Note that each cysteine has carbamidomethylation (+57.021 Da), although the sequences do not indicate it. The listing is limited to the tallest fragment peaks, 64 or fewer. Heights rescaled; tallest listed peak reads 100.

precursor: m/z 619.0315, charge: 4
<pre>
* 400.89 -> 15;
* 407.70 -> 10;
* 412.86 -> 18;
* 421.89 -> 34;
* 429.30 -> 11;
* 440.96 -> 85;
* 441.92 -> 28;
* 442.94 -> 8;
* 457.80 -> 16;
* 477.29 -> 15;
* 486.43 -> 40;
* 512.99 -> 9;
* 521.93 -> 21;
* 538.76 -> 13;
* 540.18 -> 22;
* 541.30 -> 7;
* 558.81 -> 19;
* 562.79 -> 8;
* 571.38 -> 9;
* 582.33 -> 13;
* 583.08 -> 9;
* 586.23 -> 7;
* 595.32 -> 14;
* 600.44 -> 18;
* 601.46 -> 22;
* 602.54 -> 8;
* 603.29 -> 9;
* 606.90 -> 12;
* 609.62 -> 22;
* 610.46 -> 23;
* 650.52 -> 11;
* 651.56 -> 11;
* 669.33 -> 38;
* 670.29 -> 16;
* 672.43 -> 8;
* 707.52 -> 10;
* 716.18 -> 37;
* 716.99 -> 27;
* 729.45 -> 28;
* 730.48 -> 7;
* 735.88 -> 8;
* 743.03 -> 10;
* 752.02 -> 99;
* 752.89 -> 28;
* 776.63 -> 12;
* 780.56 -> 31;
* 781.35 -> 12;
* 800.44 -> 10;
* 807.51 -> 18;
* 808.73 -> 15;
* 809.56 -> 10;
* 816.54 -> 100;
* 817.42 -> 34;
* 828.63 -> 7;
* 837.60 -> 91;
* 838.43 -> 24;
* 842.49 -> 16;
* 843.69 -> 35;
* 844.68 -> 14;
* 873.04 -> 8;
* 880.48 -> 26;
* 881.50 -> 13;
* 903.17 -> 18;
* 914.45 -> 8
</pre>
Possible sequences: {"IRTAETGLEAEKMEGGMEDM(+15.99)MK": "50%", "IRTAETGLEAEKMEGGMEDMM(+15.99)K": "45%"}
Localization is not certain.
Assigned peaks under the best match:
mz,ion
816.54,y14++
752.02,y13++
837.60,b16++
486.43,b9++
669.33,y5
716.18,b13++ or y12++
421.89,b8++
780.56,b14++
729.45,b7
540.18,y4
903.17,b17++
670.29,y5 isotope
842.49,b8
650.52,b12++
571.38,b5
672.43,b6
914.45,y8
873.04,y15++
828.63,b16-H2O++
730.48,b7 isotope
586.23,b11++
541.30,y4 isotope

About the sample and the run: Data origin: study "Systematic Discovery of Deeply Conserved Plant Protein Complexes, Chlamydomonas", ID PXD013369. Source organism: Chlamydomonas reinhardtii. Sample details: run type: fraction series; strain: UTEX 2337 (cell wall-less); material: whole cells; extract: nuclear extract (CelLytic PN kit); method: size exclusion fractionation (BioSep-SEC-s4000), Orbitrap Fusion; fraction: 27. Digestion enzyme: trypsin. Fragment tolerance: 0.5 m/z.